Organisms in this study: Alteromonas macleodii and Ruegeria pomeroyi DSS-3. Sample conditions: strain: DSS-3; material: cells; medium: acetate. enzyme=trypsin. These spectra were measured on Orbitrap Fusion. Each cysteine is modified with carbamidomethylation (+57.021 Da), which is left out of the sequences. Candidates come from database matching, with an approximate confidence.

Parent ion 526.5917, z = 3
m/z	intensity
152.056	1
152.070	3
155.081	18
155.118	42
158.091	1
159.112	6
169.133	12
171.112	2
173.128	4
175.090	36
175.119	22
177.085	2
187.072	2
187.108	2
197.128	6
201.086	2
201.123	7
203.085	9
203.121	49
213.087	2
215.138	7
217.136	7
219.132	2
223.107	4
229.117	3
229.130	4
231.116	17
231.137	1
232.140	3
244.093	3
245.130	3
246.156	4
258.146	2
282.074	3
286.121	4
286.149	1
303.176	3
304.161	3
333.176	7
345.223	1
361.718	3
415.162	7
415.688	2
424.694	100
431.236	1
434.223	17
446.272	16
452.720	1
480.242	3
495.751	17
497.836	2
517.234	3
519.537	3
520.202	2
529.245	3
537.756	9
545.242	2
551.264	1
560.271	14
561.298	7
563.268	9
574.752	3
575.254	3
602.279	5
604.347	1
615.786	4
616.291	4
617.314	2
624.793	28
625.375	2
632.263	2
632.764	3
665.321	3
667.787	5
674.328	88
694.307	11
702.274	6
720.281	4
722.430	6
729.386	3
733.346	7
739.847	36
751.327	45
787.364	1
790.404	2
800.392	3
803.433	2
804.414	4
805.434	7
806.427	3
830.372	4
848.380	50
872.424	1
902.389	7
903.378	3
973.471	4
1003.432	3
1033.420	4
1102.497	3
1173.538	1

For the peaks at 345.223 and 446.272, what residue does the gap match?
The distance between the peaks is 101.049, which fits the residue mass of threonine (T), 101.048.

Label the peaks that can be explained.
175.119: y1; 246.156: y2; 345.223: y3; 446.272: y4; 561.298: y5; 733.346: y7; 495.751: y9^2; 560.271: y10^2; 624.793: y11^2; 674.328: y12^2; 739.847: y13^2; 231.116: b2; 158.091: y1-NH3; 229.130: y2-NH3; 872.424: y8-NH3; 973.471: y9-NH3; 551.264: y10-H2O^2; 615.786: y11-H2O^2; 665.321: y12-H2O^2; 203.121: a2; 616.291: y11-H2O^2+i

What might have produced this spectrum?
VMVEETRGDDTVAR
Match probability: 99%
Probable second peptide in the scan: AMPGMETGEK, charge 2, m/z 525.73; its peaks: 203.085: b2; 333.176: y3; 434.223: y4; 563.268: y5; 694.307: y6; 751.327: y7; 848.380: y8